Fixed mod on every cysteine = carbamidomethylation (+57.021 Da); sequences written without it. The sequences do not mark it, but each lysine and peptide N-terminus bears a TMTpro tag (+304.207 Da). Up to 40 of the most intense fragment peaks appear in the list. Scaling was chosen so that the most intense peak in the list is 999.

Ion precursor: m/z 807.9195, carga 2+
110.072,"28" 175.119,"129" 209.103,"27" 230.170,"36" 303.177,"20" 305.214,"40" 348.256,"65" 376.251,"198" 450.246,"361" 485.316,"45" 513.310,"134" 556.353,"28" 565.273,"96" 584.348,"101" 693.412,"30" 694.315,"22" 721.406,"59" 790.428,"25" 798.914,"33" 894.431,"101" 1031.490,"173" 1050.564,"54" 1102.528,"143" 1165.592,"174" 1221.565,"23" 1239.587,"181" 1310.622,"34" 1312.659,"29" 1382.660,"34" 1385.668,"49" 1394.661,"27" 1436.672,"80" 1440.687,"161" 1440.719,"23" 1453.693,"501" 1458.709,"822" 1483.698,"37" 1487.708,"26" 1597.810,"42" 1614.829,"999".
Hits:
1) AHAHSLEDFQR - confident
Formula: C64[13C]7H108N20[15N]2O21; Calculated mass: 1613.8235 Da; Error: +0.6 ppm; Matched intensity: 64%; Bonds covered: 9 of 10; Source protein: 3-hydroxyacyl-CoA dehydrogenase type-2 (HSD17B10, A0A9F2KV53); Residues: 106-116; Taxon: Python bivittatus; Observed mass: 1613.824 Da
Assigned peaks:
1614.83: prec
450.25: y3
376.25: b1
1239.59: y10
1165.59: b8
1031.49: y8
1102.53: y9
513.31: b2
175.12: y1
584.35: b3
894.43: y7
565.27: y4
348.26: a1
721.41: b4
1050.56: b7
485.32: a2
305.21: cleaved tag
798.91: prec-H2O++
693.41: a4
1312.66: b9
556.35: a3
110.07: imm. H
209.10: internal-HA
790.43: b5-H2O
1221.57: y10-H2O
1440.72: b10
694.32: y5
303.18: y2

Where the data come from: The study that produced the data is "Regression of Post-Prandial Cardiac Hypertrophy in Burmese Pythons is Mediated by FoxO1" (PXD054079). The sample derives from Python bivittatus. Conditions of this sample: material: heart ventricle tissue; mixed: pooled feeding timepoints (TMT multiplex). Proteins were subjected to digestion with trypsin. Instrument = Q Exactive HF-X. Processing: isotope clusters collapsed and converted to charge 1; other peaks left as measured.